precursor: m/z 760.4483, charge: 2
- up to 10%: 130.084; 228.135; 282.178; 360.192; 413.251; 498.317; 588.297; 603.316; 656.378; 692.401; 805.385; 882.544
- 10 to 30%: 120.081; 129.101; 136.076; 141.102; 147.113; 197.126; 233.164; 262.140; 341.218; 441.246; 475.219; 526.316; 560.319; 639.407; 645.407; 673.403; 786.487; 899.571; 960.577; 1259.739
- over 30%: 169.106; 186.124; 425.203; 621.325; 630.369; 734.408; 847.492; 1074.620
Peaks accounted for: y1 = 147.113, y2 = 262.140, y3 = 425.203, y5 = 621.325, y6 = 734.408, y7 = 847.492, y8 = 960.577, y9 = 1074.620, y10 = 1259.739, y10++ = 630.369, b4 = 560.319, b5 = 673.403, b6 = 786.487, b7 = 899.571, y1-H2O = 129.101, y1-NH3 = 130.084, y5-H2O = 603.316, b5-NH3 = 656.378, b7-NH3 = 882.544, a2 = 233.164, a5 = 645.407, internal NI = 228.135, internal NII = 341.218, internal PVY = 360.192, internal LK[Carbamidomethyl]N = 413.251, internal PVYD = 475.219, immonium F = 120.081, immonium Y = 136.076
Potential peptides:
#1 FLK[Carbamidomethyl]NIILPVYDK - 0.90
Monoisotopic mass: 1518.8810 Da; Matched intensity: 78%; Cleavages seen: 9 of 11; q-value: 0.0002; Neutral mass: 1518.882 Da

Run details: This one is from Homo sapiens. Conditions of this sample: material: amniotic fluid. Protease for the digest: trypsin. Note that the instrument was Orbitrap Exploris 480.